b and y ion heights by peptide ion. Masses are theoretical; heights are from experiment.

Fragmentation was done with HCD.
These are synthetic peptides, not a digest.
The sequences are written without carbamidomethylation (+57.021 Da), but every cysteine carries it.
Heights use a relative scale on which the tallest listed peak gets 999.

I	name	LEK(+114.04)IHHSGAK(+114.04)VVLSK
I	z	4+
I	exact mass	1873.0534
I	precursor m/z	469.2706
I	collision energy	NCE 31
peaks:
147.113; 360 (y1+)
223.652; 30 (y4++)
234.145; 999 (y2+)
243.134; 230 (b2+)
273.186; 20 (y5++)
347.229; 809 (y3+)
368.211; 30 (b5++)
380.556; 10 (y10+++)
394.255; 10 (y6++)
436.741; 40 (b6++)
443.906; 20 (b10+++)
446.297; 789 (y4+)
480.257; 60 (b7++)
485.272; 150 (b3+)
501.801; 30 (y9++)
508.767; 60 (b8++)
544.286; 280 (b9++)
544.650; 100 (y13+++)
545.366; 400 (y5+)
570.330; 50 (y10++)
598.356; 50 (b4+)
638.860; 90 (y11++)
665.355; 160 (b10++)
695.402; 40 (y12++)
714.889; 70 (b11++)
735.415; 130 (b5+)
764.423; 20 (b12++)
858.541; 20 (y7+)
872.474; 30 (b6+)
1087.564; 50 (b9+)

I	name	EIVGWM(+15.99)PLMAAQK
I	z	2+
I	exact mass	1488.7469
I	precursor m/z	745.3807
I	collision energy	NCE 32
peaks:
147.113; 80 (y1+)
243.134; 390 (b2+)
275.171; 50 (y2+)
346.208; 120 (y3+)
399.224; 50 (b4+)
417.246; 170 (y4+)
453.233; 60 (y8++)
546.272; 30 (y9++)
548.286; 140 (y5+)
585.303; 30 (b5+)
624.317; 50 (y11++)
661.370; 30 (y6+)
732.339; 40 (b6+)
758.423; 999 (y7+)
905.458; 250 (y8+)
1091.538; 60 (y9+)
1148.559; 210 (y10+)
1247.628; 60 (y11+)

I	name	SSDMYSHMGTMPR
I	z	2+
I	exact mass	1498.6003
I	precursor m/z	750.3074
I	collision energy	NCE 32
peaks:
175.119; 200 (y1+)
272.172; 280 (y2+)
290.098; 759 (b3+)
403.212; 50 (y3+)
415.194; 230 (y7++)
421.139; 150 (b4+)
458.710; 70 (y8++)
504.260; 40 (y4+)
540.242; 170 (y9++)
561.281; 599 (y5+)
605.762; 80 (y10++)
663.275; 70 (y11++)
692.322; 699 (y6+)
808.293; 70 (b7+)
829.381; 619 (y7+)
916.413; 999 (y8+)
1079.476; 509 (y9+)
1210.517; 140 (y10+)
1325.496; 170 (b12+)

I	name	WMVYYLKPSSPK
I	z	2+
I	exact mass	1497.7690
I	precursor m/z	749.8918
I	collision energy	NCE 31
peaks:
147.113; 60 (y1+)
244.166; 250 (y2+)
318.127; 999 (b2+)
331.198; 80 (y3+)
417.195; 340 (b3+)
460.266; 80 (y8++)
515.282; 889 (y5+)
541.281; 10 (b8++)
541.798; 200 (y9++)
580.259; 50 (b4+)
591.332; 310 (y10++)
643.377; 350 (y6+)
656.852; 150 (y11++)
743.322; 40 (b5+)
756.461; 360 (y7+)
856.406; 40 (b6+)
919.525; 519 (y8+)
984.501; 10 (b7+)
1082.588; 789 (y9+)
1181.656; 569 (y10+)
1255.618; 20 (b10+)
1312.697; 110 (y11+)

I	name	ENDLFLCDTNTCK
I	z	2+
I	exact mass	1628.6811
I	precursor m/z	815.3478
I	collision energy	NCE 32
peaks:
147.113; 50 (y1+)
244.093; 100 (b2+)
307.143; 240 (y2+)
359.120; 689 (b3+)
408.191; 250 (y3+)
449.673; 20 (y7++)
472.204; 170 (b4+)
522.234; 190 (y4+)
579.750; 10 (y9++)
619.272; 80 (b5+)
623.282; 350 (y5+)
732.356; 20 (b6+)
738.309; 340 (y6+)
898.339; 959 (y7+)
1011.423; 999 (y8+)
1158.492; 769 (y9+)
1271.576; 110 (y10+)
1386.603; 100 (y11+)

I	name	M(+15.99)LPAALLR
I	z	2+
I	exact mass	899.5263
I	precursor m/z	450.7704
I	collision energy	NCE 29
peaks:
175.119; 20 (y1+)
261.127; 100 (b2+)
320.711; 220 (y6++)
401.287; 10 (y3+)
472.324; 50 (y4+)
543.361; 60 (y5+)
640.414; 999 (y6+)
753.498; 10 (y7+)